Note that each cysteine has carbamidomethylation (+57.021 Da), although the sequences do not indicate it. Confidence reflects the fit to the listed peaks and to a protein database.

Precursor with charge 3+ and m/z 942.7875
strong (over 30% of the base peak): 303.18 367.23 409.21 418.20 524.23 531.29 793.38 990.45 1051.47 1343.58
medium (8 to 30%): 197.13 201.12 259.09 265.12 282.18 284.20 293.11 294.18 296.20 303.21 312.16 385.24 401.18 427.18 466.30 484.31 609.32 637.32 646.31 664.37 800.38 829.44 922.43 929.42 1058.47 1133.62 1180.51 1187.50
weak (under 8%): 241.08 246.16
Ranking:
#1 ALVTVFSEPPVDDIYEEEFDLN[+0.9840]GAR: 0.99
PTMs: deamidation on N22; Precursor mass error: +4.4 ppm; Bonds covered: 14 of 24; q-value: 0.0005; Precursor neutral mass: 2825.341 Da
Assigned peaks:
m/z 303.18: y3
m/z 524.23: int PPVDD
m/z 531.29: y5
m/z 418.20: y4
m/z 367.23: b4-H2O
m/z 793.38: y7
m/z 1343.58: y11
m/z 1051.47: y9
m/z 990.45: y17 2+
m/z 409.21: int PPVD
m/z 646.31: y6
m/z 1180.51: y10
m/z 466.30: b5-H2O
m/z 922.43: y8
m/z 201.12: int VT
m/z 637.32: int PPVDDI
m/z 385.24: b4
m/z 284.20: b3
m/z 293.11: int YE
m/z 427.18: int PVDD
m/z 294.18: int PPV
m/z 312.16: int PVD
m/z 265.12: int YE-CO
m/z 484.31: b5
m/z 829.44: b8-H2O
m/z 197.13: int PV
m/z 259.09: int EE
m/z 401.18: y4-NH3
m/z 246.16: y2
m/z 241.08: int EE-H2O

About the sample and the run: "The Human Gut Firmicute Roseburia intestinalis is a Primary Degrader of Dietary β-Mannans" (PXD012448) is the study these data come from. Species sampled: Roseburia intestinalis L1-82. Sample details: strain: L1-82; genome: PRJNA30005; medium: YCFA with 0.5% glucose; time: mid-exponential phase. Digestion: trypsin. Acquisition details: instrument Q Exactive, fragmentation HCD.